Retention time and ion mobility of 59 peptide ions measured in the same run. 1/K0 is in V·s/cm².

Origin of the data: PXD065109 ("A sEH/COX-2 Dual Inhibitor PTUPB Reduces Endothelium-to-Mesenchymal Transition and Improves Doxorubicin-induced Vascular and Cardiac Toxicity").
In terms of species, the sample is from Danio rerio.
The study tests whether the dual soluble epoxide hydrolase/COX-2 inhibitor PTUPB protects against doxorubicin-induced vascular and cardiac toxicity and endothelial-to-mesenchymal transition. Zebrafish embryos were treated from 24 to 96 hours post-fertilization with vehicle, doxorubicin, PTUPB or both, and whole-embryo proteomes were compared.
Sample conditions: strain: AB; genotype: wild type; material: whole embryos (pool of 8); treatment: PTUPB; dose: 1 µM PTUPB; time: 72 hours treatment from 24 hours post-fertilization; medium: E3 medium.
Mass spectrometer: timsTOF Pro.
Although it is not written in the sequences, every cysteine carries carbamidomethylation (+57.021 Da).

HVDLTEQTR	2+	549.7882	20.9	0.847
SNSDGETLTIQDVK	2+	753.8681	47.0	0.975
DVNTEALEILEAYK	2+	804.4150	66.8	1.053
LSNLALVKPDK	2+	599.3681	31.7	0.913
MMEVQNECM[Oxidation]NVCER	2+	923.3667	40.8	1.054
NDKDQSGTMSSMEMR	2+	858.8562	24.7	1.019
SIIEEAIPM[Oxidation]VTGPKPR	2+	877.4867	67.7	1.092
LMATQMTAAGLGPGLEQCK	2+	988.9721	58.1	1.110
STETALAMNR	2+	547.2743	25.4	0.839
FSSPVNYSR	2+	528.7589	47.6	0.821
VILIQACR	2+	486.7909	32.7	0.802
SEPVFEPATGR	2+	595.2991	29.8	0.849
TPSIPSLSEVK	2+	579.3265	56.9	0.862
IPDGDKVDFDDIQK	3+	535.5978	61.1	0.797
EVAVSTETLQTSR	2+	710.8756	43.2	0.945
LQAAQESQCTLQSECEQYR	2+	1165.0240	40.8	1.172
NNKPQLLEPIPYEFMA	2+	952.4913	67.7	1.084
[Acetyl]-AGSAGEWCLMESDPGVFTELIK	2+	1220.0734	66.6	1.299
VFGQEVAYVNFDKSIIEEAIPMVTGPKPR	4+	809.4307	68.5	1.026
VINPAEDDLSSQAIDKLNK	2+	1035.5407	63.4	1.227
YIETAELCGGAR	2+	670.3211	48.2	0.911
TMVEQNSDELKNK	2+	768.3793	21.9	0.993
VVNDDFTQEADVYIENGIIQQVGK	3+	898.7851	66.1	1.076
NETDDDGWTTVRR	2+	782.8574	25.9	0.989
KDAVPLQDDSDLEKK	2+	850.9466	26.1	1.036
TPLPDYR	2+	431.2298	27.2	0.776
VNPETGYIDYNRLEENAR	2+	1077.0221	62.6	1.202
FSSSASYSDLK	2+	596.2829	27.6	0.876
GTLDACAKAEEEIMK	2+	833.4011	62.6	1.105
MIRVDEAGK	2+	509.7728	22.7	0.846
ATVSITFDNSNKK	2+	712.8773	29.5	0.976
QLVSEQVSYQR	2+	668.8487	44.4	0.909
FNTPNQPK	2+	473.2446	21.6	0.779
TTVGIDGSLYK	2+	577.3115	53.3	0.849
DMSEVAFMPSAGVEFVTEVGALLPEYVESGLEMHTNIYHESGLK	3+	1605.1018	69.4	1.240
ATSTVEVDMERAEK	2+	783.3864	27.2	0.996
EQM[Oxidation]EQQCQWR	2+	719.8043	21.6	0.904
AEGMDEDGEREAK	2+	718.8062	17.8	0.937
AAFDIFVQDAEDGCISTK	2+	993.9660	66.5	1.134
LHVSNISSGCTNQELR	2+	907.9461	61.8	1.066
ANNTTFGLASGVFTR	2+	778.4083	64.2	1.019
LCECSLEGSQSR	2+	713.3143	23.8	0.930
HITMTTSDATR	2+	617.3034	21.5	0.896
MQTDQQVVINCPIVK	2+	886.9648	53.9	1.056
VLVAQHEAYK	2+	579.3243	22.5	0.876
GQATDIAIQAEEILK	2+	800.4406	66.6	1.027
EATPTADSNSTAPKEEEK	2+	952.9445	19.1	1.027
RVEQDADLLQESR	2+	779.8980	60.2	0.995
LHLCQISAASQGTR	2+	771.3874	64.3	0.984
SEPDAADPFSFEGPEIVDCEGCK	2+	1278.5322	61.3	1.222
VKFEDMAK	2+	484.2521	25.4	0.803
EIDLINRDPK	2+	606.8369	29.8	0.915
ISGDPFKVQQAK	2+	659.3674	28.9	0.933
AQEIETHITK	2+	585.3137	22.4	0.886
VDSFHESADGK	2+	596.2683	19.4	0.877
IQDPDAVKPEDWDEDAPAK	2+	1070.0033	58.4	1.156
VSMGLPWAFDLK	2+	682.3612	68.1	0.945
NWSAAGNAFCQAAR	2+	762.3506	54.4	0.956
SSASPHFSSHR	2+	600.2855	17.5	0.866